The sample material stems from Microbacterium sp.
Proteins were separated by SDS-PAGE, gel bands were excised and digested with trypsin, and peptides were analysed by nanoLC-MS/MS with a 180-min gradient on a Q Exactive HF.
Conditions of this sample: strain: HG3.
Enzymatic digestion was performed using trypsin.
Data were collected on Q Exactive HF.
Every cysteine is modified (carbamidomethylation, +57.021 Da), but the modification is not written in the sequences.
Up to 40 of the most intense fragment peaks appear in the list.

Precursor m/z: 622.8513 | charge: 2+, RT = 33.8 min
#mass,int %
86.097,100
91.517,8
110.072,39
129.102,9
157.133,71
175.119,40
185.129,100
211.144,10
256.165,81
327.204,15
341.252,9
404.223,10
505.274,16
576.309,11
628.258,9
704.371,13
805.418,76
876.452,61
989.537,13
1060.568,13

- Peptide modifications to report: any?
  No reportable modification.

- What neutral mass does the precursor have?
  In daltons, 1243.688, from (m/z − 1.00728) × 2.

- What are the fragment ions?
  175.119 y1, 404.223 y4, 505.274 y5, 576.309 y6, 704.371 y7, 805.418 y8, 876.452 y9, 989.537 y10, 1060.568 y11, 185.129 b2, 256.165 b3, 157.133 a2, 86.097 imm. L/I

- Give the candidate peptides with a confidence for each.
  ALALATQATSAAR
Probability: 0.99
Alternatives: none in contention

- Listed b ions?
  b2 and b3.